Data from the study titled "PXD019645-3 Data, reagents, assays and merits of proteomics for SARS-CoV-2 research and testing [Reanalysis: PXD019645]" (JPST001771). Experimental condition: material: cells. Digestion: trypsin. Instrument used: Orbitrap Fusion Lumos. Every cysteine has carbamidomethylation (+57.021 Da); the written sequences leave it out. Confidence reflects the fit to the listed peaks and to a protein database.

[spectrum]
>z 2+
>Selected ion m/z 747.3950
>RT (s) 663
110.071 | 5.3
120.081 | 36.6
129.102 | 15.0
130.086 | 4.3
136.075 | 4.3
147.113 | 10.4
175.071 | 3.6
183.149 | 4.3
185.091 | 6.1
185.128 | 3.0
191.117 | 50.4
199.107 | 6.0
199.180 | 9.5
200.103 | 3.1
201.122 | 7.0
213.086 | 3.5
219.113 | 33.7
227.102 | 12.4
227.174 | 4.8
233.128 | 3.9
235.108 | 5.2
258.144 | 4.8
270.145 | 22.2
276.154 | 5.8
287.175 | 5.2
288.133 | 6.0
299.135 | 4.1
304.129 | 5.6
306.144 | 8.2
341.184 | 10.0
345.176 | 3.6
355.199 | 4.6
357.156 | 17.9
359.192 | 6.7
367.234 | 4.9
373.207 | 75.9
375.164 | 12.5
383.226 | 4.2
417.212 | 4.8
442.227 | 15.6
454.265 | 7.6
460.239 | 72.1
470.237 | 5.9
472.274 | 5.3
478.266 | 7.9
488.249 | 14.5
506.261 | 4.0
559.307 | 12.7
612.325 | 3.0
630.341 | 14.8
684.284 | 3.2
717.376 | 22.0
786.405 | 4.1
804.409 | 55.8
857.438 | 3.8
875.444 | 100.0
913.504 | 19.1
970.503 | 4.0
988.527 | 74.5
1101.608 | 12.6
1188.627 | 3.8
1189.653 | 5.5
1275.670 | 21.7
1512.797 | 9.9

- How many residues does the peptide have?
  The peptide is 15 residues long.

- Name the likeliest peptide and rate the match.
  AFSSLLASSAVSPEK
Probability correct: 99%

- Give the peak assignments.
  875.444 is y9, 373.207 is y3, 988.527 is y10, 460.239 is y4, 804.409 is y8, 191.117 is a2, 120.081 is Imm-F, 219.113 is b2, 717.376 is y7, 1275.670 is y13, 442.227 is y4-H2O, 129.102 is y1-H2O, 630.341 is y6, 488.249 is b5-H2O, 559.307 is y5, 1101.608 is y11, 375.164 is b4-H2O, 227.102 is internal-PE, 147.113 is y1, 199.180 is internal-LL-CO, 306.144 is b3, 478.266 is a5, 201.122 is internal-SL, 359.192 is y7++, 185.091 is internal-SP, 199.107 is internal-PE-CO, 288.133 is b3-H2O, 276.154 is y2, 235.108 is internal-FS, 227.174 is internal-LL, 258.144 is y2-H2O, 355.199 is y3-H2O, 130.086 is y1-NH3, 506.261 is b5, 857.438 is y9-H2O, 175.071 is internal-SS, 345.176 is internal-SSAV, 185.128 is internal-LA

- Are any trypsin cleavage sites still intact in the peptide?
  Zero missed sites.

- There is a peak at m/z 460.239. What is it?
  Identity of m/z 460.239: y4 - the last 4 residues (SPEK), charge 1+.

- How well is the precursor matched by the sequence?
  The calculated m/z comes out at 747.3959, for an error of -1.3 ppm.